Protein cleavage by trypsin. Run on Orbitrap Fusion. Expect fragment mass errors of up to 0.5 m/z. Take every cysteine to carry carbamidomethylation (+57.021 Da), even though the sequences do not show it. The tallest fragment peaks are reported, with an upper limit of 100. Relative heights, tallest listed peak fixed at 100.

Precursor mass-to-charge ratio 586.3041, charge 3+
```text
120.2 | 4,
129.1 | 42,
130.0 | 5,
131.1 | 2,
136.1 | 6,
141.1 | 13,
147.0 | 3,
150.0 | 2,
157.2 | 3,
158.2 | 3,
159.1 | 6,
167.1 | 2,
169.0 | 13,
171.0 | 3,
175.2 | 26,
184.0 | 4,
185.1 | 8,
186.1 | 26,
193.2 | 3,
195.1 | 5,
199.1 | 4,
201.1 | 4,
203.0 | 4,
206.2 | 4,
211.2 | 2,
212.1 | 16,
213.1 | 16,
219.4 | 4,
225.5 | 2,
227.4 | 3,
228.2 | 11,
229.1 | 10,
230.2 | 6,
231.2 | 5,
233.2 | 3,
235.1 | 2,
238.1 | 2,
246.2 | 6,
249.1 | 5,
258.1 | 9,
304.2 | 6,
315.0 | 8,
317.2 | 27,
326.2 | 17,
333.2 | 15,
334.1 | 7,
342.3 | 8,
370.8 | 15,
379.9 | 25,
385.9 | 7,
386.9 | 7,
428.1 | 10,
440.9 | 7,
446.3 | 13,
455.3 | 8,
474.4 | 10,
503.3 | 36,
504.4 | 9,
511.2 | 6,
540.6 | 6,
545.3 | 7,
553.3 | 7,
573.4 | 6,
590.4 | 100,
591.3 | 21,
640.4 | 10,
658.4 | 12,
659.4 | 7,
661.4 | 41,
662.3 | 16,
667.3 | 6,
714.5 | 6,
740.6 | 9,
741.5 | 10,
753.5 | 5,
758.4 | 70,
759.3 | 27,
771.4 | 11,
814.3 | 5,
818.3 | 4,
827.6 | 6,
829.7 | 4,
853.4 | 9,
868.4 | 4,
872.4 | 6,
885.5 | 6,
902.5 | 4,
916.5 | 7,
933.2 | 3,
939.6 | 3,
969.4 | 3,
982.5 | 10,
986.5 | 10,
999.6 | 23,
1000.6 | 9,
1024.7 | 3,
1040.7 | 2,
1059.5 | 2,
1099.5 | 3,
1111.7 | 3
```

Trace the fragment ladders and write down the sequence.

The precursor at m/z 586.3041 with charge 3+ has a neutral mass of 1755.890 Da.

y-ion ladder, read starting at the C-terminus, from H2O plus a proton (19.018):
y1 175.2: +156.2 = R
y2 246.2: +71.0 = A
y3 317.2: +71.0 = A
y4 446.3: +129.1 = E
y5 503.3: +57.0 = G
y6 590.4: +87.1 = S
y7 661.4: +71.0 = A
y8 758.4: +97.0 = P
y9 872.4: +114.0 = N
y10 986.5: +114.1 = N
y11 1099.5: +113.0 = L/I
Last y ion to whole peptide (MH+): 657.4 = a gap, left open

The b ions, taken from the N-terminus, build up from a proton (1.007):
b2 186.1: +185.1 = a gap consistent with A + N, or G + K/Q
b3 333.2: +147.1 = F
b5 545.3: +212.1 = a gap consistent with D + P, or L/I + V
b6 658.4: +113.1 = L/I
b7 771.4: +113.0 = L/I
b8 885.5: +114.1 = N
b9 999.6: +114.1 = N

Reading, N- to C-terminus: <gap 185.1>F<gap 212.1>LLNNPASGEAAR (unresolved stretches are given as masses). Each L may be isoleucine.

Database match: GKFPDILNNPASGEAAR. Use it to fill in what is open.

185.1: GK, 185.116 by calculation
212.1: PD, 212.080 by calculation
Peptide mass: 1755.890 Da (calculated).

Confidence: high, 99%
Annotation:
590.4	y6
758.4	y8
661.4	y7
503.3	y5
317.2	y3
759.3	y8 M+1
175.2	y1
186.1	b2
379.9	y8++
999.6	b9
591.3	y6 M+1
662.3	y7 M+1
333.2	b3
370.8	y8-H2O++
169.0	b2-NH3
446.3	y4
658.4	b6
228.2	y2-H2O
771.4	b7
640.4	b6-H2O
982.5	b9-NH3
986.5	y10
504.4	y5 M+1
1000.6	b9 M+1
545.3	b5
659.4	b6 M+1
885.5	b8
246.2	y2
872.4	y9
753.5	b7-H2O
120.2	immonium F
1099.5	y11
157.2	y1-H2O